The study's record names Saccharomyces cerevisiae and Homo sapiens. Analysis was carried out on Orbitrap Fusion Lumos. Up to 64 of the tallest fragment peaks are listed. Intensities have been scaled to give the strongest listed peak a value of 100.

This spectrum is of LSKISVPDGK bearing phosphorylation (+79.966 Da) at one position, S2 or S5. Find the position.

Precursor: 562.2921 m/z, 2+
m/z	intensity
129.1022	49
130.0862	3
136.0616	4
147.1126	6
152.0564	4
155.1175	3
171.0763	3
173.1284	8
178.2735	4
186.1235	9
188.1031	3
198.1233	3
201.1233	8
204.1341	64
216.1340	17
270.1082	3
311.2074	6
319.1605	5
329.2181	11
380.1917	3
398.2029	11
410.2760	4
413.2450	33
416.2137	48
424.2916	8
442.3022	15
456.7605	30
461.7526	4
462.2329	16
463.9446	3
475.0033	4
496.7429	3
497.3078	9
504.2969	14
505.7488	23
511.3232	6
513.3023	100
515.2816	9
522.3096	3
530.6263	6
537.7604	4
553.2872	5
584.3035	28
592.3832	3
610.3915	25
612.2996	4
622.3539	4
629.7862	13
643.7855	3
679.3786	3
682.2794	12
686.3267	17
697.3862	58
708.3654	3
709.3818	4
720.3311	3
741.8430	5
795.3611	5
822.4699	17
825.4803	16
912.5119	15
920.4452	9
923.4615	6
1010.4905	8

Site: S5. Peptide: LSKIS(ph)VPDGK. Evidence: b4 at 442.3022, y8++ at 462.2329 and y6 at 682.2794. Fits S5. Does not fit S2.

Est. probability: 0.99
Peak identities: 129.1022 y1-H2O; 130.0862 y1-NH3; 147.1126 y1; 173.1284 a2; 186.1235 y2-H2O; 198.1233 internal SK-H2O; 201.1233 b2; 204.1341 y2; 216.1340 internal SK; 270.1082 internal PDG; 311.2074 b3-H2O; 319.1605 y3; 329.2181 b3; 398.2029 y4-H2O; 413.2450 y8-H3PO4++; 416.2137 y4; 424.2916 b4-H2O; 442.3022 b4; 456.7605 y9-H3PO4++; 462.2329 y8++; 496.7429 y9-H2O++; 505.7488 y9++; 511.3232 b5-H3PO4; 513.3023 parent-H3PO4++; 515.2816 y5; 553.2872 parent-H2O++; 584.3035 y6-H3PO4; 610.3915 b6-H3PO4; 682.2794 y6; 697.3862 y7-H3PO4; 708.3654 b6; 795.3611 y7; 822.4699 b8-H3PO4; 825.4803 y8-H3PO4; 912.5119 y9-H3PO4; 920.4452 b8; 923.4615 y8; 1010.4905 y9